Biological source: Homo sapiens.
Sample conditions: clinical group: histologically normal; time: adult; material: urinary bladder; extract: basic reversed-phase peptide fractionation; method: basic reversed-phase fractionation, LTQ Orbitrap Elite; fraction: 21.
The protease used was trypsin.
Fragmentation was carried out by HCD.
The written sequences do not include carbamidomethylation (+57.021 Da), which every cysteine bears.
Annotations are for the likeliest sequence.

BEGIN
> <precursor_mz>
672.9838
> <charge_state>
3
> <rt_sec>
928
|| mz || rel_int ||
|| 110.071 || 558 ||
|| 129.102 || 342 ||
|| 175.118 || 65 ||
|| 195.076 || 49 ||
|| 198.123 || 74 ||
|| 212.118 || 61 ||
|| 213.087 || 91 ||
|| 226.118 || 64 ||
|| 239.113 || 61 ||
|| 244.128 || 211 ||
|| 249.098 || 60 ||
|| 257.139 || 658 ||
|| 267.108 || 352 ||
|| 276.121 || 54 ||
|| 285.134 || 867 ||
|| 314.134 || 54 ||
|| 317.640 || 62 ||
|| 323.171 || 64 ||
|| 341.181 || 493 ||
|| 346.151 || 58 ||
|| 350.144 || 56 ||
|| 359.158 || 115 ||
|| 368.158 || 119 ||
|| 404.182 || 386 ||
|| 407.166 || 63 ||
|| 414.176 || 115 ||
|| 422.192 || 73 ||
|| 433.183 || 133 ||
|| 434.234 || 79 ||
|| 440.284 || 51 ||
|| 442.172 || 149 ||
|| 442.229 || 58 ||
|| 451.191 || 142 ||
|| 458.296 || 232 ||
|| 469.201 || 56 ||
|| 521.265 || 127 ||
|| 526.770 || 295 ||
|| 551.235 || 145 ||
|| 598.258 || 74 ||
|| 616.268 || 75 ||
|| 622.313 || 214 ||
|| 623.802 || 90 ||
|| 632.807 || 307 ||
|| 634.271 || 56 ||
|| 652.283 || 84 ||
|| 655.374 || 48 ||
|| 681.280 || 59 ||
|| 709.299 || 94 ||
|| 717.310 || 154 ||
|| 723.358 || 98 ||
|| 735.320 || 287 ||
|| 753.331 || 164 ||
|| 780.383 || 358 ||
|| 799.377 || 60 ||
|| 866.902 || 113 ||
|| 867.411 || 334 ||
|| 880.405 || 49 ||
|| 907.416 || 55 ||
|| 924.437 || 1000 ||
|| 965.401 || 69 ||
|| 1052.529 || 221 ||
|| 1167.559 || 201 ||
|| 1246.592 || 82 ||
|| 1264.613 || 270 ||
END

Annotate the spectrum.
175.118 = y_1 +R; 434.234 = y_4 +GTT; 521.265 = y_5 +S; 622.313 = y_6 +T; 723.358 = y_7 +T; 780.383 = y_8 +G; 867.411 = y_9 +S; 924.437 = y_10 +G; 1052.529 = y_11 +K; 526.770 = y_11++; 1167.559 = y_12 +N[Deamidated]; 1264.613 = y_13 +P; 632.807 = y_13++; 866.902 = y_17++; 285.134 = b_2 +HF; 422.192 = b_3 +H; 551.235 = b_4 +E; 276.121 = b_4++; 652.283 = b_5 +T; 753.331 = b_6 +T; 965.401 = b_8 +PN[Deamidated]; 907.416 = y_10-NH3; 1246.592 = y_13-H2O; 623.802 = y_13-H2O++; 404.182 = b_3-H2O; 634.271 = b_5-H2O; 317.640 = b_5-H2O++; 735.320 = b_6-H2O; 368.158 = b_6-H2O++; 257.139 = a_2; 213.087 = internal PN[Deamidated]; 239.113 = internal HE-CO; 244.128 = internal N[Deamidated]K; 249.098 = internal HE-H2O; 267.108 = internal HE; 314.134 = internal TPN[Deamidated]; 341.181 = internal PN[Deamidated]K; 414.176 = internal FHE; 442.229 = internal TPN[Deamidated]K; 469.201 = internal HETT; 110.071 = immonium H

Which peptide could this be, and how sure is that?
HFHETTPN[Deamidated]KGSGTTSGTTR, probability 99%